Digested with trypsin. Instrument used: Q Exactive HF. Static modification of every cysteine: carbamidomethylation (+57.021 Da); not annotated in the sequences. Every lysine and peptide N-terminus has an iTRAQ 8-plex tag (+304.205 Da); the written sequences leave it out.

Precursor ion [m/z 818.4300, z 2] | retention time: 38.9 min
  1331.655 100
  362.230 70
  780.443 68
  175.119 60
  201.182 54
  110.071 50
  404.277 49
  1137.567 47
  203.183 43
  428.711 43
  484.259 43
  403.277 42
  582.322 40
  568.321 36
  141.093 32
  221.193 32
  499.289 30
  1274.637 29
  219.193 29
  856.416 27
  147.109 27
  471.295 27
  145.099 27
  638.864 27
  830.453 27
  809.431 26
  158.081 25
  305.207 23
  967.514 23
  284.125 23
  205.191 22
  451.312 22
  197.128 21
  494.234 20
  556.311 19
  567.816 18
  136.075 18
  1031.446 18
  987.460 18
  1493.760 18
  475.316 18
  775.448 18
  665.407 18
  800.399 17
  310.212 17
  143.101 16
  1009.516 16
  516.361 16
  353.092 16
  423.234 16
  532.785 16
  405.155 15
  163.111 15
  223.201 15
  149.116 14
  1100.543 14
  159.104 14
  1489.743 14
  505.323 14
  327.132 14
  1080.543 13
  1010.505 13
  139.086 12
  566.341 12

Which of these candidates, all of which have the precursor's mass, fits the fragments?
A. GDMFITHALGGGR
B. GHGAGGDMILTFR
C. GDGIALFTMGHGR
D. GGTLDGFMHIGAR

Option B, GHGAGGDMILTFR. The matched b and y ions number 3 for A, 15 for B, 3 for C and 3 for D.

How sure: 99%
Peak assignments: [(110.071, "imm. H"), (175.119, "y1"), (362.230, "b1"), (423.234, "y3"), (428.711, "b7++"), (471.295, "a2"), (494.234, "b8++"), (499.289, "b2"), (556.311, "b3"), (780.443, "y6"), (809.431, "parent-H2O++"), (856.416, "b7"), (987.460, "b8"), (1009.516, "y9"), (1080.543, "y10"), (1100.543, "b9"), (1137.567, "y11"), (1274.637, "y12")]